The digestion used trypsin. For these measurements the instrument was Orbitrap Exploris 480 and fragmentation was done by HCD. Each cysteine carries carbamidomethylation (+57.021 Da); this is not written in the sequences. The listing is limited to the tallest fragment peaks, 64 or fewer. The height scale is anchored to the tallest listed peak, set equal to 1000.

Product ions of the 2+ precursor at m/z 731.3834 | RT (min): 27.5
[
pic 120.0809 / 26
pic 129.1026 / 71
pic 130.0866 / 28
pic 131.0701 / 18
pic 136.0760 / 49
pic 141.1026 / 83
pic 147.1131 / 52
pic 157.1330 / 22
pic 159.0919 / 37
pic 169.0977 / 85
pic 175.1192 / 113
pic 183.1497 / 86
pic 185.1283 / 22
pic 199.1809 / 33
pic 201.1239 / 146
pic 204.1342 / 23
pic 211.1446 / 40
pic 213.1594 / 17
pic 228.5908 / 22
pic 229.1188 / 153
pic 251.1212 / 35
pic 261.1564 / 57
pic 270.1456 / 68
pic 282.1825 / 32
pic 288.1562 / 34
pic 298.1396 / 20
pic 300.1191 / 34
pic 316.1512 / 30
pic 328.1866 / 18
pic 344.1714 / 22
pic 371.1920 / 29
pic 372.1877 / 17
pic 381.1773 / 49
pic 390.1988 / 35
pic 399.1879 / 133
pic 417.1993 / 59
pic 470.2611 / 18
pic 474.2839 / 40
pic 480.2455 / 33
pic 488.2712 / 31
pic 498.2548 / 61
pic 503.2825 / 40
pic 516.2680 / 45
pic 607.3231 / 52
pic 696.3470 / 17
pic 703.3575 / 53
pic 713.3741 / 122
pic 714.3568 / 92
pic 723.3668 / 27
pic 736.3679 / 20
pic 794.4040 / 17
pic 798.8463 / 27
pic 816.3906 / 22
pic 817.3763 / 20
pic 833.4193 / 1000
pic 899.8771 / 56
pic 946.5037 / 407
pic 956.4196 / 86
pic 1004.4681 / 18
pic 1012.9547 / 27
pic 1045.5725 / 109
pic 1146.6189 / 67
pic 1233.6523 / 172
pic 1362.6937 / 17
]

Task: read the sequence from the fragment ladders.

Precursor neutral mass is 1460.752 Da (m/z 731.3834, charge state 2+).

Series: y; read from: C-terminus; start: water plus a proton (19.018):
y1 175.1192: +156.1014 = R
y(n) 607.3231: +432.2039 = a gap that this step does not resolve
y(n) 736.3679: +129.0448 = E
y(n) 833.4193: +97.0514 = P
y(n) 946.5037: +113.0844 = L/I
y(n) 1045.5725: +99.0688 = V
y(n) 1146.6189: +101.0464 = T
y(n) 1233.6523: +87.0334 = S
y(n) 1362.6937: +129.0414 = E
Delta mass, final y ion to intact peptide (MH+): 99.07 = V

b series, N-terminal residue first, counted from a proton (1.007):
b2 229.1188: +228.1115 = a mass that would fit D + L/I, or E + V, or M + P
b3 316.1512: +87.0324 = S
b4 417.1993: +101.0481 = T
b5 516.2680: +99.0687 = V

Partial sequence: VESTVLPE<gap 432.2039>R. Mass does not tell L from I, so L stands for either.

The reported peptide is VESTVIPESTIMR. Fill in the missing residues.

Gap 432.2039 -> STIM (432.204)
Peptide mass: 1460.754 Da (calculated).

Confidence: high, 99%
Labelled peaks: y1 (175.1192); IP-CO internal (183.1497); a2 (201.1239); IP internal (211.1446); VI internal (213.1594); b2 (229.1188); a3 (288.1562); b3-H2O (298.1396); b3 (316.1512); b4-H2O (399.1879); b4 (417.1993); a5 (488.2712); b5-H2O (498.2548); b5 (516.2680); y5 (607.3231); y6 (736.3679); y7-NH3 (816.3906); y7 (833.4193); y8 (946.5037); y9 (1045.5725); y10 (1146.6189); y11 (1233.6523); y12 (1362.6937)